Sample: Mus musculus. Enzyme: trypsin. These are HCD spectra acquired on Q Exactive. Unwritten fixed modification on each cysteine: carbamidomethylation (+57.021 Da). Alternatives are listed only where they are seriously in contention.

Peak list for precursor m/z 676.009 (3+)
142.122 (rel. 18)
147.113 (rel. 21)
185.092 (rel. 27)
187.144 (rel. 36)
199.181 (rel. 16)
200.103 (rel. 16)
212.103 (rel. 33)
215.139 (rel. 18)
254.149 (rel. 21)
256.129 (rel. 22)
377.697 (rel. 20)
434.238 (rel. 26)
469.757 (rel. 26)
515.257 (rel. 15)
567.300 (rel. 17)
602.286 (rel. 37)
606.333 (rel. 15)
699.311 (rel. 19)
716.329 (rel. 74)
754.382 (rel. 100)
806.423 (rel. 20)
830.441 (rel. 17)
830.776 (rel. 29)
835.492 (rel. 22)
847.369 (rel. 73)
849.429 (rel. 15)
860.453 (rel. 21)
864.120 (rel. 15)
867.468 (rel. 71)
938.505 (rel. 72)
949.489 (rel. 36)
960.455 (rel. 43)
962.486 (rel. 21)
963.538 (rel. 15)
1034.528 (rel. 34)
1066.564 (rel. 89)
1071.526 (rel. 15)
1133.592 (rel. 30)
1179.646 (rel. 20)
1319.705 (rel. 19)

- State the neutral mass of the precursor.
  2025.005 Da, which is the difference m/z − 1.00728 multiplied by 3.

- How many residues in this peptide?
  The peptide is 19 residues long.

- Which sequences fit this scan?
  (ac)-AAAVRQDLAQLMNSSGSHK
Assignment confidence: near certain, 99%

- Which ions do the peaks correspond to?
  147.113	y1
185.092	b2
200.103	AQ internal
256.129	b3
377.697	b7++
434.238	b8++
469.757	b9++
515.257	y5
602.286	y6
699.311	y7-NH3
716.329	y7
754.382	b7
847.369	y8
867.468	b8
938.505	b9
960.455	y9
1066.564	b10
1179.646	b11

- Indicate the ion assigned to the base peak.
  m/z 754.382: b7, the first 7 residues (AAAVRQD), charge 1+.

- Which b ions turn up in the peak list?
  b2, b3, b7, b8, b9, b10 and b11.

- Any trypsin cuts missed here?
  Yes, 1; the enzyme did not cut after R5.

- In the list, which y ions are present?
  y1, y5, y6, y7, y8 and y9.